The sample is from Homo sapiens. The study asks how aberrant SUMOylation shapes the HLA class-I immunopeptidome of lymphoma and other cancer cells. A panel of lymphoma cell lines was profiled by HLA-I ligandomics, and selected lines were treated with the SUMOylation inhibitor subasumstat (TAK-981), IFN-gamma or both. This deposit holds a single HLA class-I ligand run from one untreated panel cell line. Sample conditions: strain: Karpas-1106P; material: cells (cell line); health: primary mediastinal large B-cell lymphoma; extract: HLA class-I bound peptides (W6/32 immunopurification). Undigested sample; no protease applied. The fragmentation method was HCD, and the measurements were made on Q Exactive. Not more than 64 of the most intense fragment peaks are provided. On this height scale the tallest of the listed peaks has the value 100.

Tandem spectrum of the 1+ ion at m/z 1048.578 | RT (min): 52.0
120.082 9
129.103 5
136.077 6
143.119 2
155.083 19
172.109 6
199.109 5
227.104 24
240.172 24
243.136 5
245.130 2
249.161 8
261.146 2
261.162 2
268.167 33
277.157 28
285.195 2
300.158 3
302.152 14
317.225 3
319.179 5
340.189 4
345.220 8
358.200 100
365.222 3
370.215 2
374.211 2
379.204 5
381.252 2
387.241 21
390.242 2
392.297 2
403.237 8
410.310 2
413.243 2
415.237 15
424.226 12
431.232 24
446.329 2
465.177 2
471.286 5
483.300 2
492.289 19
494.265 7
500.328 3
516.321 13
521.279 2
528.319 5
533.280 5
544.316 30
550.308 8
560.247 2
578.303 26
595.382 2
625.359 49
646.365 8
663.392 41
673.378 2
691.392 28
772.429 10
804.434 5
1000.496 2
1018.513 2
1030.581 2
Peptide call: YLFPGIPEL, firm, 99%
Modified residues: none | Molecular formula: C53H77N9O13 | Explained intensity: 67% | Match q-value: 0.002 | Observed mass: 1047.571 Da
Explained peaks: 120.082 -> immonium F | 136.077 -> immonium Y | 155.083 -> internal-PG | 199.109 -> internal-PE-CO | 227.104 -> internal-PE | 243.136 -> y2-H2O | 245.130 -> internal-FP | 249.161 -> a2 | 261.146 -> y2 | 261.162 -> internal-LF | 268.167 -> internal-PGI | 277.157 -> b2 | 302.152 -> internal-FPG | 340.189 -> y3-H2O | 358.200 -> y3 | 365.222 -> internal-PGIP | 415.237 -> internal-LFPG | 424.226 -> b3 | 471.286 -> y4 | 494.265 -> internal-PGIPE | 521.279 -> b4 | 550.308 -> a5 | 578.303 -> b5 | 625.359 -> y6 | 663.392 -> a6 | 673.378 -> b6-H2O | 691.392 -> b6 | 772.429 -> y7